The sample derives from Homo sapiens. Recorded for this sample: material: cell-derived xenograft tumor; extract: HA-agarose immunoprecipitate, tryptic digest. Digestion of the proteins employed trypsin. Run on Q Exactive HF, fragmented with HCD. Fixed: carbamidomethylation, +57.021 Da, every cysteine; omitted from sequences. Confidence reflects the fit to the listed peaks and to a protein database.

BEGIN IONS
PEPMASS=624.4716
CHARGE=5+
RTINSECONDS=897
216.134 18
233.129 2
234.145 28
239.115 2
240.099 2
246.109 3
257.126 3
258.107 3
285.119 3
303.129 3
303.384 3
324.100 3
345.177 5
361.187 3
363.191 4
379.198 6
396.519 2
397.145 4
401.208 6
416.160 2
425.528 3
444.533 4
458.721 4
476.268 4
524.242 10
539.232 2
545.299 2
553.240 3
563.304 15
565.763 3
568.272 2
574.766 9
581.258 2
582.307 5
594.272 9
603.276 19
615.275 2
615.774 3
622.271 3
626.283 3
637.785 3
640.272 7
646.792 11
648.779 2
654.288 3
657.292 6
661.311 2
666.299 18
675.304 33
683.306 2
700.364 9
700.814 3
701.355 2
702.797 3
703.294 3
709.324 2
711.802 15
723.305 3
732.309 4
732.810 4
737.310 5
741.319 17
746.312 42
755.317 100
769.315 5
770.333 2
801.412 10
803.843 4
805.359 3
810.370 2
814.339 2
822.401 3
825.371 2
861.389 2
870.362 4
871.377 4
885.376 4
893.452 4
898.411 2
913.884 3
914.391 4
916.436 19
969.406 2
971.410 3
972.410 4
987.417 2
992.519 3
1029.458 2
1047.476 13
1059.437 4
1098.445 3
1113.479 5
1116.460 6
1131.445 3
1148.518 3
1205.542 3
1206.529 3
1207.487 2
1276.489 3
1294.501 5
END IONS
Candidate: SKYCTETSGVHGDSPYGSGTMDTHSLESK (confident)
Intensity explained: 77% | Protein: Supervillin (SVIL, O95425) | Protein positions: 73-101 | Precursor neutral mass: 3117.322 Da
Labelled peaks:
| m/z | ion |
|---|---|
| 216.134 | b2 |
| 234.145 | y2 |
| 239.115 | internal-TH |
| 246.109 | internal-TSG |
| 303.129 | internal-GSGT |
| 324.100 | internal-YC |
| 345.177 | y3-H2O |
| 361.187 | b3-H2O |
| 363.191 | y3 |
| 379.198 | b3 |
| 397.145 | internal-HGDS |
| 401.208 | y7 2+ |
| 458.721 | y8 2+ |
| 476.268 | y4 |
| 524.242 | y9 2+ |
| 539.232 | b4 |
| 553.240 | internal-KYCT |
| 563.304 | y5 |
| 565.763 | y10-H2O 2+ |
| 574.766 | y10 2+ |
| 594.272 | y11-H2O 2+ |
| 603.276 | y11 2+ |
| 622.271 | b5-H2O |
| 637.785 | y12-H2O 2+ |
| 640.272 | b5 |
| 646.792 | y12 2+ |
| 654.288 | b12 2+ |
| 666.299 | y13-H2O 2+ |
| 675.304 | y13 2+ |
| 700.364 | y6 |
| 702.797 | b13-H2O 2+ |
| 703.294 | b13-NH3 2+ |
| 711.802 | b13 2+ |
| 741.319 | a6 |
| 746.312 | b14-H2O 2+ |
| 755.317 | b14 2+ |
| 769.315 | b6 |
| 801.412 | y7 |
| 803.843 | b15 2+ |
| 805.359 | y15 2+ |
| 870.362 | b7 |
| 885.376 | b16 2+ |
| 913.884 | b17 2+ |
| 914.391 | b17 2+ M+1 |
| 916.436 | y8 |
| 1029.458 | y9-H2O |
| 1047.476 | y9 |
| 1113.479 | b10 |
| 1148.518 | y10 |
| 1205.542 | y11 |